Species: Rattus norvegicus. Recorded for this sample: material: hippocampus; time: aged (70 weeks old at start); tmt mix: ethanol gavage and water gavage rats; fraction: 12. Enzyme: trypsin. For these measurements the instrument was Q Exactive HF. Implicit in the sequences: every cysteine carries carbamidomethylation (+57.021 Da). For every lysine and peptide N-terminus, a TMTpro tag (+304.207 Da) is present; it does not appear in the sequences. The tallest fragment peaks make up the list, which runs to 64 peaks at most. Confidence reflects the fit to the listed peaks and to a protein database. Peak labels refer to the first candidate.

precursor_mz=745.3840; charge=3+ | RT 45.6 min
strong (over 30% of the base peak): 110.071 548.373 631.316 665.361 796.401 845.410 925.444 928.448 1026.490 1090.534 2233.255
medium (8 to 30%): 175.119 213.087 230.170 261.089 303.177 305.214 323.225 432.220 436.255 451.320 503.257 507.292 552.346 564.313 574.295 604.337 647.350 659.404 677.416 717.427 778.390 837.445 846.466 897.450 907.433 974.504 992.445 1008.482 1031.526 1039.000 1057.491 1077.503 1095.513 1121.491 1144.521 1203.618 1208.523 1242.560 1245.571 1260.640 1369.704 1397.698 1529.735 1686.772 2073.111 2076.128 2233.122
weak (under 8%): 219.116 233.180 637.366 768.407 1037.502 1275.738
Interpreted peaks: {"451.320": "y1 +K", "548.373": "y2 +P", "677.416": "y3 +E", "837.445": "y4 +C", "974.504": "y5 +H", "1031.526": "y6 +G", "604.337": "b3 +GQN", "717.427": "b4 +L", "846.466": "b5 +E", "1090.534": "b7 +ED", "1203.618": "b8 +L", "1260.640": "b9 +G", "1397.698": "b10 +H", "1686.772": "b12 +CE", "659.404": "y3-H2O", "928.448": "y13-NH3(2+)", "1369.704": "a10", "110.071": "imm H", "305.214": "whole tag"}
Possible identities:
#1 GQNLEEDLGHCEPK 99%
Modified residues: only the fixed ones
Formula: C82[13C]14H154N22[15N]4O32S
Precursor error: +0.3 ppm
Explained intensity: 28%
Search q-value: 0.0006
Source protein: GrpE protein homolog 1, mitochondrial (Grpel1, P97576)
Species: Rattus norvegicus